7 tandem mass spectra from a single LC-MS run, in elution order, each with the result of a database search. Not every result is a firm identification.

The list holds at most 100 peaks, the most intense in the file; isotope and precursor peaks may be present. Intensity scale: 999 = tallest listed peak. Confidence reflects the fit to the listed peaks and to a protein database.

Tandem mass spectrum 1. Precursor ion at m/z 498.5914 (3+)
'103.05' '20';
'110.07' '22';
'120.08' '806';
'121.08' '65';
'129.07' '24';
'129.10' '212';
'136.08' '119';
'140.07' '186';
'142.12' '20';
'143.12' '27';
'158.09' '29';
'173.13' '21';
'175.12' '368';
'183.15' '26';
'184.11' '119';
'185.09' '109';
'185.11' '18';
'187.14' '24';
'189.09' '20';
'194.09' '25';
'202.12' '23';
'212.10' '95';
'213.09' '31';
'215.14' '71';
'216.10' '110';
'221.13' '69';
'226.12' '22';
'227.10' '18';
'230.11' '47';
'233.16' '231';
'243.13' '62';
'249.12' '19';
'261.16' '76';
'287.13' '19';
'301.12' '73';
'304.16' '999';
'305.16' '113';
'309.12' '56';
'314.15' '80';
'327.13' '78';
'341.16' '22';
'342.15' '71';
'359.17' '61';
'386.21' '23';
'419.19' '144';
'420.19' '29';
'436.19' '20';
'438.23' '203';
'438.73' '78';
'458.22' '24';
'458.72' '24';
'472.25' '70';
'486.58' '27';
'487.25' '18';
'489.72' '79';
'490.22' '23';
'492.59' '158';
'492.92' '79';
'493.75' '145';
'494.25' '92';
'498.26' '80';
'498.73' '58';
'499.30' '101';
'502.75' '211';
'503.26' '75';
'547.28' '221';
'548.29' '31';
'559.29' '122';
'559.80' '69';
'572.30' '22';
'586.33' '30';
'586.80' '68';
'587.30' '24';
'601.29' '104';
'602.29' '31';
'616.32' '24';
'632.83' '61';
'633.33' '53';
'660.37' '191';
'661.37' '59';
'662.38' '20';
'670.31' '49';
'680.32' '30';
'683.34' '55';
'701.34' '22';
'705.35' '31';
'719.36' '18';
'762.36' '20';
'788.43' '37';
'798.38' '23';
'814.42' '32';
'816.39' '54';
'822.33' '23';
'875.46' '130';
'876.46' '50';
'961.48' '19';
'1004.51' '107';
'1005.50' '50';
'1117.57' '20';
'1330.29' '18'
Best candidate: unknown
Measured neutral mass: 1492.752 Da

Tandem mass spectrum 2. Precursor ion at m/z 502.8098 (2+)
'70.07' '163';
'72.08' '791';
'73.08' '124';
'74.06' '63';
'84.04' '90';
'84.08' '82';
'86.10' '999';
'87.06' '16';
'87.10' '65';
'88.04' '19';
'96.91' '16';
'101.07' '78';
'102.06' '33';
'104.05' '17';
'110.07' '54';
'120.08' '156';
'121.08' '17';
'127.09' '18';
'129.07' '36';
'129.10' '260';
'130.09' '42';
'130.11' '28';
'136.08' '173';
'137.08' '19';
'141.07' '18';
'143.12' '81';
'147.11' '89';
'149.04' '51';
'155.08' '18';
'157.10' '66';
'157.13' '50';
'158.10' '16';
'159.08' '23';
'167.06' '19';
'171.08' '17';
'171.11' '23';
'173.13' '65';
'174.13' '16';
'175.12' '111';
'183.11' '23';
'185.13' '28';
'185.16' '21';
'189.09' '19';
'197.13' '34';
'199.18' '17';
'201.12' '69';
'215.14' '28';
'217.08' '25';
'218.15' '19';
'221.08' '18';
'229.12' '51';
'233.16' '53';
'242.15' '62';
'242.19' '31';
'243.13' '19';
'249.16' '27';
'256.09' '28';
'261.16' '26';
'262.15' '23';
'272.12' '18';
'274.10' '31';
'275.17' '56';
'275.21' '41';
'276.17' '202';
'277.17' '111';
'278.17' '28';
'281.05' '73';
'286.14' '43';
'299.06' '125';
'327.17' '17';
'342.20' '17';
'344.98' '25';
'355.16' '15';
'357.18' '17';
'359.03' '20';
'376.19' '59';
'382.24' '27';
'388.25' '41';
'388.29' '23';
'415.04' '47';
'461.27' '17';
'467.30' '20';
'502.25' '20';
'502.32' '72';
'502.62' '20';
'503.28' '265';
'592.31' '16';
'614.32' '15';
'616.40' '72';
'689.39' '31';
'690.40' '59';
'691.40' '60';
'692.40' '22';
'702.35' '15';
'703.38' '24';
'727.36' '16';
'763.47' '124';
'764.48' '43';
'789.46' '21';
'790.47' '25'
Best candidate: AGIFLDLKK
Confidence: 85%
Not ruled out: none
Modified residues: none | Cleavages seen: 7 of 8 | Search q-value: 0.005 | Measured neutral mass: 1003.605 Da | Residues the ladder does not order: L5-D6
Labelled peaks:
- 84.08: immonium K-NH3
- 86.10: immonium L/I
- 87.10: immonium L/I 13C
- 88.04: immonium D
- 101.07: a2
- 120.08: immonium F
- 121.08: immonium F 13C
- 129.07: b2
- 129.10: y1-H2O
- 130.09: y1-NH3
- 130.11: y1-H2O 13C
- 147.11: y1
- 242.15: b3
- 275.21: y2
- 342.20: LDL internal
- 376.19: FLD internal
- 382.24: y6++
- 388.29: y3
- 467.30: y8++
- 616.40: y5
- 763.47: y6
- 764.48: y6 13C

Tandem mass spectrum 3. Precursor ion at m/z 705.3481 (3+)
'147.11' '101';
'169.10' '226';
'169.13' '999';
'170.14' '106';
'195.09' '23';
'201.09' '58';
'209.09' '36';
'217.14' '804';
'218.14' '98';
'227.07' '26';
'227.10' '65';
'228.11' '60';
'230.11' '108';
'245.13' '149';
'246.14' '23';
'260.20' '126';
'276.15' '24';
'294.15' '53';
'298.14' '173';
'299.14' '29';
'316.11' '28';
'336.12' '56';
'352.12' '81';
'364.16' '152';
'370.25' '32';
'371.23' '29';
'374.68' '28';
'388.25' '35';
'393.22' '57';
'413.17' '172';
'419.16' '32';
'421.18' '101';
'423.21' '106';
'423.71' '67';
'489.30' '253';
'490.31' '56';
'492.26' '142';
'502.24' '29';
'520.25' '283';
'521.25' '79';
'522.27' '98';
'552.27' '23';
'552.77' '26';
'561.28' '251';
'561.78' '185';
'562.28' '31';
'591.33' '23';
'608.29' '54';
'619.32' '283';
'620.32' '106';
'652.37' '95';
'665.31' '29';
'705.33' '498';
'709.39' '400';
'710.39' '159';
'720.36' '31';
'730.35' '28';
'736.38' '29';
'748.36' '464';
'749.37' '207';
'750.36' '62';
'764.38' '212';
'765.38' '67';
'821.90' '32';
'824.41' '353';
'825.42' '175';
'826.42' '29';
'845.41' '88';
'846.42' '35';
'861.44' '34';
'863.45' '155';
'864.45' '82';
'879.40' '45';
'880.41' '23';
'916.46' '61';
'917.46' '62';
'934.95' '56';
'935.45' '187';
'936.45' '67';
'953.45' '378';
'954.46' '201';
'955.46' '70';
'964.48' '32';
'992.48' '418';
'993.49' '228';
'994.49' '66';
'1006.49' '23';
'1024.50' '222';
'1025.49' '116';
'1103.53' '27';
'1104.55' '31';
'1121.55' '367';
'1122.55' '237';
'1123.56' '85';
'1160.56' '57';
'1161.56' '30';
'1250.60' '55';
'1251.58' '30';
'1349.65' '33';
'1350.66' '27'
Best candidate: not identified
Measured neutral mass: 2113.022 Da

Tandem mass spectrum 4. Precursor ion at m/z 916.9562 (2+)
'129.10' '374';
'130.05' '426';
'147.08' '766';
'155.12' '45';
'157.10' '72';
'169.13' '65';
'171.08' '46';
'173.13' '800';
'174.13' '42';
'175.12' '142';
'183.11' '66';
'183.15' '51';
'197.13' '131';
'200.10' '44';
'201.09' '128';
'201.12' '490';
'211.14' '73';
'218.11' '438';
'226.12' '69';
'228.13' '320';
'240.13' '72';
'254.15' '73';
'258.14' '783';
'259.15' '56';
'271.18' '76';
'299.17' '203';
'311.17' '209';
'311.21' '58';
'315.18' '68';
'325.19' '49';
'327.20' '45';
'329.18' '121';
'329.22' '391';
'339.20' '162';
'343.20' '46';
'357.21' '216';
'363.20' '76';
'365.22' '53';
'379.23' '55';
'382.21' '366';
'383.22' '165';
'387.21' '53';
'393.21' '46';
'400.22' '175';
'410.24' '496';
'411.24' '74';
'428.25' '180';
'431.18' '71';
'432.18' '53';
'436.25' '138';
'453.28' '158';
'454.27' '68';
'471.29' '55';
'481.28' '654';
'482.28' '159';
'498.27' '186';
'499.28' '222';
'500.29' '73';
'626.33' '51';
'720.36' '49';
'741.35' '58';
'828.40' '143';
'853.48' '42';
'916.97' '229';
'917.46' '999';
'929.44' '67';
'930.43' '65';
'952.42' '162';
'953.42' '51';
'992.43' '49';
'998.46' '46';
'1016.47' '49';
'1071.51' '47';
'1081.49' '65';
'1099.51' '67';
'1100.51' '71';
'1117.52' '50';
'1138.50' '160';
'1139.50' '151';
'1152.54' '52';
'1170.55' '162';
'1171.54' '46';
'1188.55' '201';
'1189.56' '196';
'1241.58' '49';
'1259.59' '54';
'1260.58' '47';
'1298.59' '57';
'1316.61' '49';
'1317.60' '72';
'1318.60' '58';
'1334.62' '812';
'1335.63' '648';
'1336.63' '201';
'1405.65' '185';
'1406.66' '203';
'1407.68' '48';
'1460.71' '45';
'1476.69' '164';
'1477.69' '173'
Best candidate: no peptide assigned
Measured neutral mass: 1831.898 Da

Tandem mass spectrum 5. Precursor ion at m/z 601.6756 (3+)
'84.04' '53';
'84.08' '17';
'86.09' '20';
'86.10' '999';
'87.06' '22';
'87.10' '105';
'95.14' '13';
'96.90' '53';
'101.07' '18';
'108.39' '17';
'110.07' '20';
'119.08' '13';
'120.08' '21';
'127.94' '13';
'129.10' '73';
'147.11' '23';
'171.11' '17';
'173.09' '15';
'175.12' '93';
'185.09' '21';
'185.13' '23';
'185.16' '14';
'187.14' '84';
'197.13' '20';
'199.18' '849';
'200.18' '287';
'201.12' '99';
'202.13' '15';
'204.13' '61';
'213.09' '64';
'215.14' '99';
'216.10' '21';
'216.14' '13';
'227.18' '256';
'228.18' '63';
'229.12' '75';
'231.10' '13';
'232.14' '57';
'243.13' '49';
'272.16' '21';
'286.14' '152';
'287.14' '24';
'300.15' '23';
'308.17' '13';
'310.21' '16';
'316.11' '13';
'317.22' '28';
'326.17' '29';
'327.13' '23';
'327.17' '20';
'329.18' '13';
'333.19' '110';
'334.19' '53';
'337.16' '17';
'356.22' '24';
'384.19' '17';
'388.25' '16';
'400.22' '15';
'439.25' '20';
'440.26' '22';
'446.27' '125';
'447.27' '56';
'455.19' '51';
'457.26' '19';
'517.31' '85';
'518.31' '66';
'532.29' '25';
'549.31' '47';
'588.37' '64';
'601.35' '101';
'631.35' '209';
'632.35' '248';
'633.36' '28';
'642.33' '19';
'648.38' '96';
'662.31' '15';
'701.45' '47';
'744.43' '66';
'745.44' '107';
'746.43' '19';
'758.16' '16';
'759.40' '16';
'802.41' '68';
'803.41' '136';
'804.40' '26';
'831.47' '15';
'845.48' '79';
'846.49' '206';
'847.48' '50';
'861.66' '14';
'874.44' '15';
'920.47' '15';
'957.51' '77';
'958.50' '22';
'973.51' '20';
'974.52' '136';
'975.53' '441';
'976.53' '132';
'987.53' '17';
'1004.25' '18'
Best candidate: QAHVLVPDNQLSLAIGK
Confidence: 99%
Not ruled out: none
Modified residues: none | Cleavages seen: 10 of 16 | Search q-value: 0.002 | Measured neutral mass: 1802.005 Da | Residues the ladder does not order: Q1-H3, V4-L5, D8-Q10, S12-L13
Labelled peaks:
- 84.04: immonium Q-NH3
- 84.08: immonium K-NH3
- 86.10: immonium L/I
- 87.06: immonium N
- 87.10: immonium L/I 13C
- 101.07: a1
- 110.07: immonium H
- 129.10: y1-H2O
- 147.11: y1
- 204.13: y2
- 272.16: SLA internal
- 310.21: LVP internal
- 317.22: y3
- 327.13: PDN internal
- 329.18: QLS internal
- 337.16: b3
- 388.25: y4
- 455.19: PDNQ internal
- 532.29: b5-NH3
- 549.31: b5
- 588.37: y6
- 631.35: b6-NH3
- 648.38: b6
- 701.45: y7
- 745.44: b7
Apparently also in the isolation window: LIETLNAITGR (2+), giving y1 175.12, b2 227.18, y2 232.14, y3 333.19, b3 356.22, y4 446.27, b4 457.26, y5 517.31, y7 744.43, y8 845.48, y9 974.52

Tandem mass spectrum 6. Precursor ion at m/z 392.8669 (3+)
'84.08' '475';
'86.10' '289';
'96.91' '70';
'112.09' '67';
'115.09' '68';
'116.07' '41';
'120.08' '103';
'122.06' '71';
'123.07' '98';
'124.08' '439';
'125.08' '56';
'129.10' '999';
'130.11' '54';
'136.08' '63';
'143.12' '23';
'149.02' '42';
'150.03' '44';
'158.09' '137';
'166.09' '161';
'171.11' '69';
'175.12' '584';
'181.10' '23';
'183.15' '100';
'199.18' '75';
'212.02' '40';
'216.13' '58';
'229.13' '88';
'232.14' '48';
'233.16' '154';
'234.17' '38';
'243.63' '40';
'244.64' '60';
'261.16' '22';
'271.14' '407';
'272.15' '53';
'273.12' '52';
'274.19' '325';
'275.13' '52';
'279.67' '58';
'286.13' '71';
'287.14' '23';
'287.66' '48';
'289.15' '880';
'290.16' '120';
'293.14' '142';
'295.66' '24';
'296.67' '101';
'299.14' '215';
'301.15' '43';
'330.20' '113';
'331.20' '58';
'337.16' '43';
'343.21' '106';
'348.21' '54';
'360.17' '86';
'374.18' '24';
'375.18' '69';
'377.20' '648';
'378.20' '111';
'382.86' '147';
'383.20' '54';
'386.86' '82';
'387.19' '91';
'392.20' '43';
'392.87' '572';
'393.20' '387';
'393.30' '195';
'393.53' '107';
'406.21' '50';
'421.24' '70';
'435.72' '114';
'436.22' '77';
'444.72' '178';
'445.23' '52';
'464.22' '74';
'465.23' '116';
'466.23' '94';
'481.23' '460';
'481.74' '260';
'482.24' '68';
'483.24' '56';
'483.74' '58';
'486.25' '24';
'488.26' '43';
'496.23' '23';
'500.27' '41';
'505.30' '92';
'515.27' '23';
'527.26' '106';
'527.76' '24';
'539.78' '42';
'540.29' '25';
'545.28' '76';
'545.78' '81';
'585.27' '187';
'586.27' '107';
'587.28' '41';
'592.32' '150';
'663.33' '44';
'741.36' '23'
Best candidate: not identified
Measured neutral mass: 1175.579 Da

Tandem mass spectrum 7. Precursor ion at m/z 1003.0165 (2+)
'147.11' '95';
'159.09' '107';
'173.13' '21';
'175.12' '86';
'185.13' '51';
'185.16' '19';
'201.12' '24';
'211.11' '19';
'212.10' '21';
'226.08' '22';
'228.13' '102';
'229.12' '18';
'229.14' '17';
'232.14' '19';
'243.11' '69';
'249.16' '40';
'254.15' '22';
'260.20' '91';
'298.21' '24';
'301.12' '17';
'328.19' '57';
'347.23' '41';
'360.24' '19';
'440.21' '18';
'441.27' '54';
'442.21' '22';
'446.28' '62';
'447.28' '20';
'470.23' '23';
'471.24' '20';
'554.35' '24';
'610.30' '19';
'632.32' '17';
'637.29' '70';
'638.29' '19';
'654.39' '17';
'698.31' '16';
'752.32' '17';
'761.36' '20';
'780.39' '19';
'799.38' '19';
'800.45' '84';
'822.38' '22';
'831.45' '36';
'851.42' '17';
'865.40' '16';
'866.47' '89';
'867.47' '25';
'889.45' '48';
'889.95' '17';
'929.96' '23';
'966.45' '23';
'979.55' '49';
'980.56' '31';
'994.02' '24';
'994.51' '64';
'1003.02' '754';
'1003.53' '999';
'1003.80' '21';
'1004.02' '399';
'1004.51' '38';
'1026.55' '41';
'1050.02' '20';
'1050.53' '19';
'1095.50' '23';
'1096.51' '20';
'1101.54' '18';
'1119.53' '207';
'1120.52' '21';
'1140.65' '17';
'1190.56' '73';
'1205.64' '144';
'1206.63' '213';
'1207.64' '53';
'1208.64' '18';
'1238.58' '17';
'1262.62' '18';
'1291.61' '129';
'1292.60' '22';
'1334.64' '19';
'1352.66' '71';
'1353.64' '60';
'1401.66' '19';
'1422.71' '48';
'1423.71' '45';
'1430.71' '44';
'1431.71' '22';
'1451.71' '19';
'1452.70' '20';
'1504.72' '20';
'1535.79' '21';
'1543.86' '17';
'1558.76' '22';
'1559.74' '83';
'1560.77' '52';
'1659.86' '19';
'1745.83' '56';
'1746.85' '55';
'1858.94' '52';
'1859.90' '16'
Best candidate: not identified
Measured neutral mass: 2004.018 Da

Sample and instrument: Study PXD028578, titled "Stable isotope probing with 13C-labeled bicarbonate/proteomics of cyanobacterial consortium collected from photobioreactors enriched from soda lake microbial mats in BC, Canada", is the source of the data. Cell pellets lysed in SDT buffer with bead beating and heating; FASP tryptic digestion; nanoLC on 50 cm PepMap C18 column, 260 min gradient, Q Exactive Plus Orbitrap; 13C/12C of peptides by Calis-p. The sample: organism: cyanobacterial consortium (Candidatus Phormidium alkaliphilum with heterotrophic bacteria); material: cell pellet; treatment: 13C-bicarbonate (2% 13C); setting: stirred photobioreactor, 16:8 h light:dark. Enzyme used for proteolysis: trypsin. The experiment used HCD for fragmentation.